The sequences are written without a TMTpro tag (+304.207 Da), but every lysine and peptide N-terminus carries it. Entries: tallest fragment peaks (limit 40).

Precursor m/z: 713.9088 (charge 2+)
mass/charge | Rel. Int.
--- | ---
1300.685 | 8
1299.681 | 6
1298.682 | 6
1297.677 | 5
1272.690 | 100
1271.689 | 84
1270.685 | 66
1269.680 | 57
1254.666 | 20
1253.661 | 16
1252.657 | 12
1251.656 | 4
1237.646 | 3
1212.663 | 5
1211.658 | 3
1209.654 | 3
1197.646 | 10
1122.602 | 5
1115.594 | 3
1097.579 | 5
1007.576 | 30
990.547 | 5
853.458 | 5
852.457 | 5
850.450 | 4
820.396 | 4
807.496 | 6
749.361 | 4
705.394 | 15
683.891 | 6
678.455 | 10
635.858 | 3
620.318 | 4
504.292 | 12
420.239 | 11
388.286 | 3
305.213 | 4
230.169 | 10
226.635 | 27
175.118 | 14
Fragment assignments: 175.118: y1 | 305.213: intact tag | 420.239: b1 | 504.292: y6^2+ | 620.318: b3 | 678.455: y3 | 705.394: prec-NH3^2+ | 749.361: b4 | 807.496: y4 | 820.396: b5 | 990.547: y6-NH3 | 1007.576: y6
Sequence: DAEEAKR
Match confidence: confident, 99%
Formula: C48[13C]14H105N13[15N]4O20
Mass error: -3.0 ppm
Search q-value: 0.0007
Neutral mass: 1425.803 Da
Order not fixed by the main ion series: A2-E3

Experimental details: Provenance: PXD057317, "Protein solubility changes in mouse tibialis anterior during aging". This sample is of Mus musculus origin. Recorded for this sample: material: tibialis anterior muscle; fraction: 42. Enzyme: trypsin. Mass spectrometer Orbitrap Exploris 480, fragmentation HCD.